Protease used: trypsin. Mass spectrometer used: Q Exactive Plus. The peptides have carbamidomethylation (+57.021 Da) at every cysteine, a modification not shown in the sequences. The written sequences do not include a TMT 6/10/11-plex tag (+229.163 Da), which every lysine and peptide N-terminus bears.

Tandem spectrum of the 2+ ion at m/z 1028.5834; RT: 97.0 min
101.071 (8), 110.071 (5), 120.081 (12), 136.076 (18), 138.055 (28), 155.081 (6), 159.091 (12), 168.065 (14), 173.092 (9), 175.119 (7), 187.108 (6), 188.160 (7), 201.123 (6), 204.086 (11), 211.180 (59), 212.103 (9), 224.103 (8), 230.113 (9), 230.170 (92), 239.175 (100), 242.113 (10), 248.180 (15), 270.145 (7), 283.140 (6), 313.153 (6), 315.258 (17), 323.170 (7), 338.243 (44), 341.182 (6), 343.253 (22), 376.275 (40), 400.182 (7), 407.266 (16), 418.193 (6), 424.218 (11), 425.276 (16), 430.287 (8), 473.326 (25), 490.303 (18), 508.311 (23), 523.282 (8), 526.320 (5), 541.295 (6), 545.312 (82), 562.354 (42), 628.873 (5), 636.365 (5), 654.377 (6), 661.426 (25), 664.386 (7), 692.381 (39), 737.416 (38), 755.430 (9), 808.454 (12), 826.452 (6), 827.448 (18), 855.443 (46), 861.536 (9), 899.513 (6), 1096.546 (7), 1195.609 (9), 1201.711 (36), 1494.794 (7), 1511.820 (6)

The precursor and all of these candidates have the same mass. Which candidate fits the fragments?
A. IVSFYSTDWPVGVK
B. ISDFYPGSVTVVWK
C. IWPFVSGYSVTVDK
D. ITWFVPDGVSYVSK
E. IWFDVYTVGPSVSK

Option B.

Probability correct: 0.99
Interpreted peaks:
ion	m/z
immonium F	120.081
immonium Y	136.076
immonium W	159.091
internal PGS-18	224.103
cleaved tag	230.170
internal PGS	242.113
a1	315.258
internal PGSV	341.182
b1	343.253
y1	376.275
b2	430.287
internal PGSVTV	541.295
b3	545.312
y2	562.354
y3	661.426
a4	664.386
b4	692.381
a5	827.448
b5	855.443
y5	861.536
b8	1096.546
b9	1195.609
y9	1201.711
b12	1494.794